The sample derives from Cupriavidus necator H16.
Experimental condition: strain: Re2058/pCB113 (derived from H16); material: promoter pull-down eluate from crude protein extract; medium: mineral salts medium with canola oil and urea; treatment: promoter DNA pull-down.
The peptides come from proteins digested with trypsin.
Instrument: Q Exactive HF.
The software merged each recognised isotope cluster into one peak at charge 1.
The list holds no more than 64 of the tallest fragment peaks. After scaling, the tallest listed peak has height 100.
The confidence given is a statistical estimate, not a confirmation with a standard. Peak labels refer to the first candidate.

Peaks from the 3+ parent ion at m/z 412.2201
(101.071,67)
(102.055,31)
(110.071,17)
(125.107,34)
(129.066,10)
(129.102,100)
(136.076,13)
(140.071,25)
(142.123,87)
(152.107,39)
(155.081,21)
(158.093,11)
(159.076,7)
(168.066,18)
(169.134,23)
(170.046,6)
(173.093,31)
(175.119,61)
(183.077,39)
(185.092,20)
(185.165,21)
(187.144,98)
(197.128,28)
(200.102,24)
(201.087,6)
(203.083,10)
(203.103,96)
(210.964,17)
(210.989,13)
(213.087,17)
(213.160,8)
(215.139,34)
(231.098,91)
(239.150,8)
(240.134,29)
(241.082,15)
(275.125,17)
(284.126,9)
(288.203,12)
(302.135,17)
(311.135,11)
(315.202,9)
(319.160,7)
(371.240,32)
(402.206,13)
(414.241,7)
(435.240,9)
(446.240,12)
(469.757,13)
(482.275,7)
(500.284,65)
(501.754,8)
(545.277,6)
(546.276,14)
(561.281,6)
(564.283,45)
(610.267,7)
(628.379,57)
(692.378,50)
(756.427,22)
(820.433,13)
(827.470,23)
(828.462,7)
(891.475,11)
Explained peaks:
175.119	y1 +R
288.203	y2 +L
435.240	y3 +M[+15.9949]
564.283	y4 +E
692.378	y5 +K
820.433	y6 +Q
891.475	y7 +A
446.240	y7^2+
561.281	y9^2+ +TE
215.139	b2 +LT
158.093	y1-NH3
371.240	y3-CH4SO
500.284	y4-CH4SO
546.276	y4-H2O
628.379	y5-CH4SO
402.206	y6-NH3^2+
827.470	y7-CH4SO
414.241	y7-CH4SO^2+
501.754	y8-H2O^2+
197.128	b2-H2O
187.144	a2
284.126	int(TEA-H2O)
302.135	int(TEA)
101.071	immonium Q
102.055	immonium E
What it could be:
#1 LTEAQKEM[+15.9949]LR - 99%
PTMs: oxidation on M8
Chemical formula: C51H91N15O18S
Share of listed intensity explained: 44%
Bond coverage: 9 of 9
Protein: Chaperone protein DnaJ (dnaJ, Q0K758)
Position in protein: 343-352
Precursor neutral mass: 1233.638 Da
Order not fixed by the main ion series: none